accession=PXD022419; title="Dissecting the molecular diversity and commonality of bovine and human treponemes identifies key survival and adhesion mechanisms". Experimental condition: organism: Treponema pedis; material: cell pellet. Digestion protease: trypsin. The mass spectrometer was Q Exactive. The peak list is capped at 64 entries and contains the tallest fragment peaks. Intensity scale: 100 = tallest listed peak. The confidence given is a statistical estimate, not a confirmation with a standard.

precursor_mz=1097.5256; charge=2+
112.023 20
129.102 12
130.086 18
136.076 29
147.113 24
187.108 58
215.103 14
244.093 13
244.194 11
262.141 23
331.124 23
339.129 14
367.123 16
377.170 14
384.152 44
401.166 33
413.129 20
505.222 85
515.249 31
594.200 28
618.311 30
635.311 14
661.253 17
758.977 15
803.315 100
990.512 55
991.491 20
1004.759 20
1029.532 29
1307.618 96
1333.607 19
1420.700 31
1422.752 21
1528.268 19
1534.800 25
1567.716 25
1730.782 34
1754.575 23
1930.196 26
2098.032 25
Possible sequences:
* DVEGMELITTDGTTLLGADDK | 0.99
Modified residues: none
Chemical formula: C91H152N22O38S
Share of listed intensity explained: 44%
Backbone bonds with an ion: 11 of 20
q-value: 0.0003
Source protein: Peptidase T (pepT, S5ZNZ6)
Residues: 127-147
Observed mass: 2193.037 Da
Residues whose order the peaks leave open: D1-V2, E3-G4, M5-E6, T9-D11, G12-L15, G17-A18
Marked peaks:
y1-H2O: 129.10
y1-NH3: 130.09
y1: 147.11
a2: 187.11
b2: 215.10
int(GAD): 244.09
y2: 262.14
y3: 377.17
b4: 401.17
y5: 505.22
y6: 618.31
b6: 661.25
y10: 990.51
y13: 1307.62
y14: 1420.70